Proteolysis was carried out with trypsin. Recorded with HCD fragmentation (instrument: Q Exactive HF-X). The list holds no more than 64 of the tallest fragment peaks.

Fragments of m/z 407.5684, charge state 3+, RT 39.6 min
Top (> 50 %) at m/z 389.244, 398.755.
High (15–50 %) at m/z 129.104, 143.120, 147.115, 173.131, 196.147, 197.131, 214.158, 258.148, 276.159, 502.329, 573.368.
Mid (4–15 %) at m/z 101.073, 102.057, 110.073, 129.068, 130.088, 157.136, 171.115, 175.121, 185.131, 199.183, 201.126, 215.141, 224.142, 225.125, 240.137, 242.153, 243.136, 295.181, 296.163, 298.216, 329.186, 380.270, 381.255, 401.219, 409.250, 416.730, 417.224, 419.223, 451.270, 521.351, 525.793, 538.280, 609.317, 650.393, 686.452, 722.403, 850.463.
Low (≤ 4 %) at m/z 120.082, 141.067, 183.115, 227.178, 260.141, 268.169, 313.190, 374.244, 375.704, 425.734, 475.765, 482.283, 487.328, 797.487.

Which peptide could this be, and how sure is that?
GISIQIAHPER, probability 99%

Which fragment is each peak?
- a2, 143.120
- b3, 258.148
- y5, 609.317
- y3, 401.219
- y7-NH3 2+, 417.224
- y6, 722.403
- immonium Q, 101.073
- y7, 850.463
- internal-SIQ, 329.186
- y4, 538.280
- y7-H2O 2+, 416.730
- b3-H2O, 240.137
- b2, 171.115
- immonium E, 102.057
- y1, 175.121
- immonium H, 110.073
- y9 2+, 525.793
- internal-QIA, 313.190
- y7 2+, 425.734
- y8 2+, 482.283

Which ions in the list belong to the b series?
b2 and b3.

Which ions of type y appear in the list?
y1, y3, y4, y5, y6, y7, y8 and y9.